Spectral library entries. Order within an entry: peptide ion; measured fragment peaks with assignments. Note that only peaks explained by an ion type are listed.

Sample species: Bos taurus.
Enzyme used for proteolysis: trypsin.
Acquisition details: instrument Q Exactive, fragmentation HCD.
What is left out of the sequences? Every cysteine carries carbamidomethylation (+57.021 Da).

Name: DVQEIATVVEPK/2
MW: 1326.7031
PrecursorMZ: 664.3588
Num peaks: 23
147.113 36 y1
183.113 12 TV-H2O internal
187.108 88 a2
201.122 10 TV internal
215.102 34 b2
226.155 17 y2-H2O
244.166 100 y2
258.108 44 QE internal
343.162 35 b3
355.199 27 y3-H2O
373.209 17 y3
472.203 54 b4
472.276 24 y4
548.307 52 y10-H2O++
571.342 21 y5
585.286 10 b5
672.391 44 y6
743.429 95 y7
856.517 57 y8
937.502 12 b9-H2O
985.557 49 y9
1096.583 14 y10-NH3
1113.613 26 y10
Estimated confidence: almost certain, 99%

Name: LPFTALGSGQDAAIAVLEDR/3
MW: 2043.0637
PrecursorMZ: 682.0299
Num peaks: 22
157.133 8 AL-CO internal
175.119 23 y1
183.150 7 a2
185.128 8 AL internal
211.145 6 b2
290.146 16 y2
419.188 24 y3
530.299 16 b5
532.273 41 y4
631.341 59 y5
643.382 25 b6
702.378 100 y6
769.426 6 b8-H2O
787.433 8 b8
815.463 45 y7
886.500 27 y8
972.518 6 b10
1072.567 7 y10
1087.544 19 b11
1158.581 8 b12
1211.596 7 b13-H2O
1229.618 27 b13
Estimated confidence: almost certain, 98%

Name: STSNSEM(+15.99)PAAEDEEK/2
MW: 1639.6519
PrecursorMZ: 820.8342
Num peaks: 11
189.087 12 b2
258.109 6 b3-H2O
520.226 12 y4
649.267 12 y5
720.306 15 y6
735.262 7 b7-H2O
870.385 8 y8-H2O
888.397 100 y8
1035.431 23 y9
1251.497 9 y11
1388.582 7 y13-CH4SO
Estimated confidence: almost certain, 99%